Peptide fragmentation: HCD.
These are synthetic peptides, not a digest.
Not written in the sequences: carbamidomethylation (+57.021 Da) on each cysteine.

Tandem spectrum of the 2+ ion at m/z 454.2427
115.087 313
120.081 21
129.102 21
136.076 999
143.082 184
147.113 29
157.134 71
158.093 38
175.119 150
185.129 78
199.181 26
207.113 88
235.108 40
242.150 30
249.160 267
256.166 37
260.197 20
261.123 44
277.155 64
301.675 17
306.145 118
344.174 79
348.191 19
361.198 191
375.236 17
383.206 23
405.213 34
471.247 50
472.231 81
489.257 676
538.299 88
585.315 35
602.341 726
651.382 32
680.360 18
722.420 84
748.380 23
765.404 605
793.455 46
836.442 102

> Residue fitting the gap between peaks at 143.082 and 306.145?
The gap comes to 163.063. The residue that fits is tyrosine (Y), residue mass 163.063.

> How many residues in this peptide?
7 amino acid residues.

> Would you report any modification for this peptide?
None to report.

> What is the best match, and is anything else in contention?
AAYLQWR
Estimated confidence: 99%

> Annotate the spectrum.
a2 (115.09) | imm Y (136.08) | b2 (143.08) | y1-NH3 (158.09) | y1 (175.12) | int(AY-CO) (207.11) | int(AY) (235.11) | int(LQ) (242.15) | int(YL-CO) (249.16) | int(YL) (277.16) | y4 2+ (301.68) | b3 (306.15) | y2-NH3 (344.17) | int(AYL) (348.19) | y2 (361.20) | y5 2+ (383.21) | int(YLQ) (405.21) | y3-H2O (471.25) | y3-NH3 (472.23) | y3 (489.26) | y4-NH3 (585.32) | y4 (602.34) | y5-NH3 (748.38) | y5 (765.40) | y6 (836.44)

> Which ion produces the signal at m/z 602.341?
Ion: y4. m/z: 602.341. Corresponds to the last 4 residues (LQWR), charge 1+.